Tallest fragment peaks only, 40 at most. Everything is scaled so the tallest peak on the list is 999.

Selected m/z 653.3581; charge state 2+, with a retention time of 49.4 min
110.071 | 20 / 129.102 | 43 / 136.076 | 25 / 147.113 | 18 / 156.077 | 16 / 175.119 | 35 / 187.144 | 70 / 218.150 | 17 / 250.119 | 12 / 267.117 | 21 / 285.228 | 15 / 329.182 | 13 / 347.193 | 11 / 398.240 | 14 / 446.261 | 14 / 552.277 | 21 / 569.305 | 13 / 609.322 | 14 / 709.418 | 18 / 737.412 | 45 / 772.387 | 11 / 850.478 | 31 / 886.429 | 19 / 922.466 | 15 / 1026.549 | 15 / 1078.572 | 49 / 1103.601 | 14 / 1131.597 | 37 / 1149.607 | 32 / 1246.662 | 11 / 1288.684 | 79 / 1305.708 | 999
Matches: {"RAPMPALPPAER": "90%"}
Modified residues: none | Matched intensity: 73%
Peak assignments: [(175.119, "y1"), (552.277, "y5-17"), (569.305, "y5"), (709.418, "a7"), (737.412, "b7"), (850.478, "y8"), (1078.572, "y10"), (1103.601, "a11"), (1131.597, "b11"), (1149.607, "y11"), (1305.708, "prec")]

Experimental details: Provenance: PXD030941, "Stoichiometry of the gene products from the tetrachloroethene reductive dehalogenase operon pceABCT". Digested with trypsin. Instrument = Orbitrap Exploris 480.